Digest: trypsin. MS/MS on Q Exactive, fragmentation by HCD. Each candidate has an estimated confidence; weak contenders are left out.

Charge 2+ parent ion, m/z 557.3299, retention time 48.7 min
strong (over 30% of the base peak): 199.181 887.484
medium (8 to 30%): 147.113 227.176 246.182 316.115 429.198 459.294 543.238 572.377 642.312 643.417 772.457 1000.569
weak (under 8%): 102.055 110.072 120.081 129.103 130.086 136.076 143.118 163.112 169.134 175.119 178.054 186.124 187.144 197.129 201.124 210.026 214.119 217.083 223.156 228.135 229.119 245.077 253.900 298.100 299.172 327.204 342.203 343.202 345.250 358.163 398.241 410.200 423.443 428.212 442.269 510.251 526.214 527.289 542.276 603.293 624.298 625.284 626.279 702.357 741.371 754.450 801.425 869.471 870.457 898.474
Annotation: 102.055 imm. E; 129.103 y1-H2O; 130.086 y1-NH3; 147.113 y1; 186.124 internal NV-CO; 199.181 a2; 201.124 internal LD-CO; 214.119 internal NV; 217.083 internal DE-CO; 227.176 b2; 228.135 internal LN; 229.119 internal LD; 245.077 internal DE; 246.182 y2; 299.172 internal ALN; 316.115 internal DEA; 327.204 internal LNV; 342.203 b3; 345.250 y3; 358.163 internal LDE; 398.241 internal ALNV; 428.212 internal EALN; 429.198 internal LDEA; 442.269 y4-NH3; 459.294 y4; 572.377 y5; 643.417 y6; 754.450 y7-H2O; 772.457 y7; 869.471 y8-H2O; 870.457 y8-NH3; 887.484 y8; 1000.569 y9
Ranking:
- LLDEALNVVK (99%)
Theoretical neutral mass: 1112.6441 Da; Mass error: +1.0 ppm; Backbone bonds with an ion: 9 of 9; Measured neutral mass: 1112.645 Da; Residues the ladder does not order: none